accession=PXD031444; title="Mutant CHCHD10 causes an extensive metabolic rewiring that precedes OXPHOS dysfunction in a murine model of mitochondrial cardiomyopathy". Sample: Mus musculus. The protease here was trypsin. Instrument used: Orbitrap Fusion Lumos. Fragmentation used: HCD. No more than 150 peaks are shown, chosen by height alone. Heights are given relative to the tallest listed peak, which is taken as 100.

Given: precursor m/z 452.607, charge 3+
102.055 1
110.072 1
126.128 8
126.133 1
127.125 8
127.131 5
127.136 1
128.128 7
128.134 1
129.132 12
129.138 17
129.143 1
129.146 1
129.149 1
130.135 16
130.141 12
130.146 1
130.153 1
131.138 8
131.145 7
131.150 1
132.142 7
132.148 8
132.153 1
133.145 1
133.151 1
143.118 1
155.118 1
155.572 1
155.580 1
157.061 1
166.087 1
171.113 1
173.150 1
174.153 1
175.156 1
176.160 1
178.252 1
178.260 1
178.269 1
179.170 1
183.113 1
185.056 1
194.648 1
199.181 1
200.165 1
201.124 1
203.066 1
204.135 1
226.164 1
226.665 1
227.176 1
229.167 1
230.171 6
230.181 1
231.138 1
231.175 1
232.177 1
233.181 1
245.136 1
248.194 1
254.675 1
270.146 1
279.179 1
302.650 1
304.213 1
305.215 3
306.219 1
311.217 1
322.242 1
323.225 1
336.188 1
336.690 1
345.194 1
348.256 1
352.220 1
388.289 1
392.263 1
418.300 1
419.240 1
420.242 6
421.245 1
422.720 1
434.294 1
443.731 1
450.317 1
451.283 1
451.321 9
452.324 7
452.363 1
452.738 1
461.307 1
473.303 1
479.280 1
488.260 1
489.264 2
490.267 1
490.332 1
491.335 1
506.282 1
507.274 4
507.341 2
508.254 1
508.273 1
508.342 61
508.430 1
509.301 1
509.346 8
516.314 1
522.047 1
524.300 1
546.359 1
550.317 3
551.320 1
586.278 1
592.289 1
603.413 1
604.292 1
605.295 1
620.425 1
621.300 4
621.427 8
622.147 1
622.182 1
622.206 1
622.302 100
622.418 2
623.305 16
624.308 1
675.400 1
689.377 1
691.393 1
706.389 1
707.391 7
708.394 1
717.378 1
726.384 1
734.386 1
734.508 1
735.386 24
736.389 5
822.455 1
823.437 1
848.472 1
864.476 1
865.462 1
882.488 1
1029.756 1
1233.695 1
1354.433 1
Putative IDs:
1. [TMTpro]-DSDILGK[TMTpro] (confident, 99%)
Modifications: a TMTpro tag on the N-terminus and a TMTpro tag on K7
Explained intensity: 87%
Cleavages seen: 6 of 6
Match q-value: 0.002
Identified fragments: 126.128: reporter ion, 126.133: reporter ion, 127.125: reporter ion, 127.131: reporter ion, 127.136: reporter ion, 128.128: reporter ion, 128.134: reporter ion, 129.132: reporter ion, 129.138: reporter ion, 129.143: reporter ion, 130.135: reporter ion, 130.141: reporter ion, 130.146: reporter ion, 131.138: reporter ion, 131.145: reporter ion, 131.150: reporter ion, 132.142: reporter ion, 132.148: reporter ion, 132.153: reporter ion, 133.145: reporter ion, 133.151: reporter ion, 143.118: int. LG-CO, 171.113: int. LG, 185.056: int. SD-H2O, 199.181: int. IL-CO, 203.066: int. SD, 226.164: y1 2+, 226.665: y1 2+ 13C, 227.176: int. IL, 254.675: y2 2+, 305.215: tag ion, 306.219: tag ion 13C, 311.217: y3 2+, 420.242: b1, 421.245: b1 13C, 434.294: y1-NH3, 479.280: a2, 489.264: b2-H2O, 490.267: b2-H2O 13C, 490.332: y2-H2O, 491.335: y2-H2O 13C, 507.274: b2, 508.273: b2 13C, 508.342: y2, 509.346: y2 13C, 603.413: y3-H2O, 604.292: b3-H2O, 605.295: b3-H2O 13C, 621.427: y3, 622.302: b3, 623.305: b3 13C, 624.308: b3 13C2, 707.391: a4, 708.394: a4 13C, 717.378: b4-H2O, 734.508: y4, 735.386: b4, 736.389: b4 13C, 848.472: b5